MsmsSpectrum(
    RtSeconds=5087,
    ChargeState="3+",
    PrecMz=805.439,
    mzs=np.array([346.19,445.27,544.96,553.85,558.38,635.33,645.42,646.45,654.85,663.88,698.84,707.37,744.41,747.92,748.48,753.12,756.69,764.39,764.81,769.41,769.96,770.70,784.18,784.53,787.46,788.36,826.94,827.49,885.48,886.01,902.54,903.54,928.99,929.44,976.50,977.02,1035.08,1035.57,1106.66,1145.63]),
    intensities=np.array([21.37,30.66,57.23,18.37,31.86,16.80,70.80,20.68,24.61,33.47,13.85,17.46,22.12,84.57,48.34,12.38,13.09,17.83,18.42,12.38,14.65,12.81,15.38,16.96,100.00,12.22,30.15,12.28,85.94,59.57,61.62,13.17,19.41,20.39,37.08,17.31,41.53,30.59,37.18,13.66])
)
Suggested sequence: (tmtpro)-VVQSMGTVYGSVTGVSIVNGR
Reliability: very likely
Chemical formula: C98[13C]7H177N27[15N]2O33S
Calculated monoisotopic mass: 2413.2960 Da
Matched intensity: 65%
Bonds covered: 10 of 20
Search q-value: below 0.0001
Taxon: Streptomyces formicae
Peak identities: 346.19 -> y(3) | 445.27 -> y(4) | 558.38 -> y(5) | 645.42 -> y(6) | 744.41 -> y(7) | 902.54 -> y(9) | 544.96 -> y(11)²⁺ | 1145.63 -> y(12) | 1106.66 -> b(8) | 553.85 -> b(8)²⁺ | 635.33 -> b(9)²⁺ | 663.88 -> b(10)²⁺ | 707.37 -> b(11)²⁺ | 885.48 -> b(15)²⁺ | 929.44 -> b(16)²⁺ | 1035.08 -> b(18)²⁺ | 784.53 -> y(8)-NH3 | 747.92 -> b(12)-H2O²⁺ | 826.94 -> b(14)-H2O²⁺ | 976.50 -> b(17)-H2O²⁺ | 654.85 -> y(13)²⁺ or b(10)-H2O²⁺ | 646.45 -> y(6) M+1 | 903.54 -> y(9) M+1

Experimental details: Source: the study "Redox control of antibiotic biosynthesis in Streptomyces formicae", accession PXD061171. Species: Streptomyces formicae. Sample details: material: whole-cell biomass; medium: SFM agar; time: 5 days growth. The protease here was trypsin. Note that the data were acquired on Orbitrap Eclipse with CID fragmentation. Fragments were measured at unit resolution, so match them within 0.5 m/z.